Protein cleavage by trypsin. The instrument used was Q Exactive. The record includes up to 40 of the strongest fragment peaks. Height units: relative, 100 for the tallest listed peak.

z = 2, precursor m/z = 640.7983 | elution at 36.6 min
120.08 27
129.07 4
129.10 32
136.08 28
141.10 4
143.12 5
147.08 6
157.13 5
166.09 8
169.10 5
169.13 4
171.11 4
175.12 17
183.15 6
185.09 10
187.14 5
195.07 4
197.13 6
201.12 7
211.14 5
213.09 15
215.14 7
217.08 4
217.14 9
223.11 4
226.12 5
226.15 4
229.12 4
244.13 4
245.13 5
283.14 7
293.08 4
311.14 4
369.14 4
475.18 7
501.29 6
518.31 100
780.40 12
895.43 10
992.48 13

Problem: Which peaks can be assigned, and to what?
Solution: immonium F 120.08; a2 147.08; y1 175.12; internal PD-CO 185.09; internal PD 213.09; internal PF 245.13; b4-NH3 369.14; internal PDFD 475.18; y4-NH3 501.29; y4 518.31; y6 780.40; y7 895.43; y8 992.48

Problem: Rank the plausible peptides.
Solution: SSNPDFDPFVR
Estimated confidence: near certain

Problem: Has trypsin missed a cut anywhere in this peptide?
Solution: No, none.